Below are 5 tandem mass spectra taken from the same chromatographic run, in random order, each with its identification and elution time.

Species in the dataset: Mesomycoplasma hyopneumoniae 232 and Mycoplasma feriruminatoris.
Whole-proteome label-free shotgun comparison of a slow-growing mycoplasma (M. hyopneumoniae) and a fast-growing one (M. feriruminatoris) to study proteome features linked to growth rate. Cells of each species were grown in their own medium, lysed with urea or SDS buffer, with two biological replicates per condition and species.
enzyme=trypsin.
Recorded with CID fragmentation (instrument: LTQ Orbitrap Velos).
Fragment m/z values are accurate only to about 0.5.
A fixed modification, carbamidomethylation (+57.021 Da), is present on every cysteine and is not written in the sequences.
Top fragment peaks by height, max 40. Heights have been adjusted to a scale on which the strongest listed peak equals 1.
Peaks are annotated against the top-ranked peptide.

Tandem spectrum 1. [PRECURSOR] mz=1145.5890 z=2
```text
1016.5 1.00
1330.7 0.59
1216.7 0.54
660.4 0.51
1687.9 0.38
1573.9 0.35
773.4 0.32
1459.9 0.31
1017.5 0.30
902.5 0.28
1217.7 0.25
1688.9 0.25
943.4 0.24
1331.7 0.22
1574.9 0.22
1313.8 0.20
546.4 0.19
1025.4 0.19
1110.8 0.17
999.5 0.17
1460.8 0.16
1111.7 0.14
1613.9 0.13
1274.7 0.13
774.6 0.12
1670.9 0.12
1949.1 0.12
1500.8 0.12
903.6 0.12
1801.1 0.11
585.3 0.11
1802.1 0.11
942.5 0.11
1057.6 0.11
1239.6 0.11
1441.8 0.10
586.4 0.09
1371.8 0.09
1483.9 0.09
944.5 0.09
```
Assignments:
546.4,y(5)
585.3,b(5)-H2O
660.4,y(6)
773.4,y(7)
774.6,y(7) M+1
902.5,y(8)
903.6,y(8) M+1
942.5,b(8)-H2O
943.4,b(8)-NH3
944.5,b(8)-NH3 M+1
999.5,y(9)-NH3
1016.5,y(9)
1017.5,y(9) M+1
1025.4,y(18)(2+)
1057.6,b(9)-NH3
1216.7,y(11)
1217.7,y(11) M+1
1274.7,b(11)
1313.8,y(12)-NH3
1330.7,y(12)
1331.7,y(12) M+1
1371.8,b(12)-NH3
1441.8,y(13)-H2O
1459.9,y(13)
1460.8,y(13) M+1
1500.8,b(13)-NH3
1573.9,y(14)
1574.9,y(14) M+1
1670.9,y(15)-NH3
1687.9,y(15)
1688.9,y(15) M+1
1801.1,y(16)
1802.1,y(16) M+1
Best candidate: QITFLNNENSLNEINSQIAK (near certain)
Elution time: 84.3 minutes

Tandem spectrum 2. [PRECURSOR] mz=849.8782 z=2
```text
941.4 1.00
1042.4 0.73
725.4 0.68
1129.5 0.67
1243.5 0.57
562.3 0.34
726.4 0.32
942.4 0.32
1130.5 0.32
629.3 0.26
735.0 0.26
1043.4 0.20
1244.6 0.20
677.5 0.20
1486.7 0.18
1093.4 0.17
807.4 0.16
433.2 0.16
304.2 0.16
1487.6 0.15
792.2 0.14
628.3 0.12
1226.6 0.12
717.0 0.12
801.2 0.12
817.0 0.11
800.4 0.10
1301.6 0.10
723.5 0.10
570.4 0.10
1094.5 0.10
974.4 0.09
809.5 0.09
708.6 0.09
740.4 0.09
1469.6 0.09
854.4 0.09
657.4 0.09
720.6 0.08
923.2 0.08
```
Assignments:
304.2,y(2)
433.2,y(3)
562.3,y(4)
570.4,b(5)
629.3,a(6)
657.4,b(6)
677.5,y(11)-H2O(2+)
725.4,y(5)
726.4,y(5) M+1
735.0,y(12)-H2O(2+)
740.4,b(7)-H2O
800.4,y(13)(2+)
854.4,y(6)
941.4,y(7)
942.4,y(7) M+1
974.4,b(9)
1042.4,y(8)
1043.4,y(8) M+1
1129.5,y(9)
1130.5,y(9) M+1
1226.6,y(10)-NH3
1243.5,y(10)
1244.6,y(10) M+1
1469.6,y(12)-NH3
1486.7,y(12)
1487.6,y(12) M+1
Best candidate: VLDQNSTSEYEEER (near certain)
Elution time: 41.7 minutes

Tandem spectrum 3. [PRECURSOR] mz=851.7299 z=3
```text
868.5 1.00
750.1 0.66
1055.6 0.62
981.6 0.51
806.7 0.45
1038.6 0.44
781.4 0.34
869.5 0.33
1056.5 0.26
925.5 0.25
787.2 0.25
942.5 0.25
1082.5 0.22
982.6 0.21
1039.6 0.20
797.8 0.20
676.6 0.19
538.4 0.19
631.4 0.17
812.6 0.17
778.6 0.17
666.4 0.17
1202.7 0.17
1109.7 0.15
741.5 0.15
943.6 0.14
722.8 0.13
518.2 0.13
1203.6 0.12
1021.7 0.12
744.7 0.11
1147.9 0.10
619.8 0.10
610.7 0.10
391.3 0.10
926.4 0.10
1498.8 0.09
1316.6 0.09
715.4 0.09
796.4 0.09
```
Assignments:
391.3,y(3)
538.4,y(4)
619.8,y(10)(2+)
666.4,y(5)
676.6,y(11)(2+)
715.4,b(6)
722.8,b(12)(2+)
750.1,y(12)(2+)
781.4,y(6)
787.2,b(13)(2+)
806.7,y(13)(2+)
868.5,y(7)
869.5,y(7) M+1
925.5,b(8)-NH3
926.4,b(8)-NH3 M+1
942.5,b(8)
943.6,b(8) M+1
981.6,y(8)
982.6,y(8) M+1
1038.6,b(9)-NH3
1039.6,b(9)-NH3 M+1
1055.6,b(9)
1056.5,b(9) M+1
1082.5,b(18)(2+)
1109.7,y(9)
1202.7,b(10)
1203.6,b(10) M+1
1316.6,b(11)
1498.8,y(12)
Best candidate: LENQDDNLIFNQQISDQFDEK (near certain)
Elution time: 84.8 minutes

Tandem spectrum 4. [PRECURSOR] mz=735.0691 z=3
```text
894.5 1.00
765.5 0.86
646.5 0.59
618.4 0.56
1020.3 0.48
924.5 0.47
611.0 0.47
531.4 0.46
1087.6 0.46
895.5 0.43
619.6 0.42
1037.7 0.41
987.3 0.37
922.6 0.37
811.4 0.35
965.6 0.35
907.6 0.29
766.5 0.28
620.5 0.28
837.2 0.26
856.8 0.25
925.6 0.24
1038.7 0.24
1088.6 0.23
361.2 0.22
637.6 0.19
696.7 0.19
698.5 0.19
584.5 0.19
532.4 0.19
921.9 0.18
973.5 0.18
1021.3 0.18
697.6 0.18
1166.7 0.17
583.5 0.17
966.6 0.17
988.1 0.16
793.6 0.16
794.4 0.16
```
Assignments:
361.2,y(3)
531.4,y(5)
532.4,y(5) M+1
611.0,b(11)-H2O(2+)
618.4,y(6)
619.6,b(11)(2+)
646.5,b(12)-H2O(2+)
698.5,b(6)
765.5,y(7)
766.5,y(7) M+1
793.6,b(14)(2+)
811.4,b(7)
837.2,b(15)(2+)
894.5,y(8)
895.5,y(8) M+1
907.6,b(8)-NH3
921.9,b(17)(2+)
924.5,b(8)
925.6,b(8) M+1
965.6,y(9)
966.6,y(9) M+1
1020.3,b(19)-H2O(2+)
1037.7,b(9)
1038.7,b(9) M+1
1166.7,y(11)
Best candidate: VINQENLLINSAEFSGLTIK (near certain)
Elution time: 97.6 minutes

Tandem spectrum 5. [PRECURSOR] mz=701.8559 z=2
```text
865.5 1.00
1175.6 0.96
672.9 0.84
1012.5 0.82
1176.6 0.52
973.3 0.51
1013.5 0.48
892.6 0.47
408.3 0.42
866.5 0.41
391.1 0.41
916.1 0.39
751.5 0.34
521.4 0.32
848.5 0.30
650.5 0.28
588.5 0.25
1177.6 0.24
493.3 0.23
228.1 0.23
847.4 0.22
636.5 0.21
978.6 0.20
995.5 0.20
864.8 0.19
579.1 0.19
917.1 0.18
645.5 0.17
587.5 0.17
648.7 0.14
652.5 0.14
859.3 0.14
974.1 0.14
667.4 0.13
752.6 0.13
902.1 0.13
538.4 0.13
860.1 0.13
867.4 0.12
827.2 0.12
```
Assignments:
228.1,b(2)
391.1,b(3)
408.3,y(3)
521.4,y(4)
538.4,b(4)
588.5,y(9)(2+)
636.5,y(10)-H2O(2+)
645.5,y(10)(2+)
650.5,y(5)
751.5,y(6)
752.6,y(6) M+1
847.4,y(7)-H2O
865.5,y(7)
866.5,y(7) M+1
995.5,b(8)
1012.5,y(8)
1013.5,y(8) M+1
1175.6,y(9)
1176.6,y(9) M+1
Best candidate: INYFNTEIFNK (near certain)
Elution time: 82.2 minutes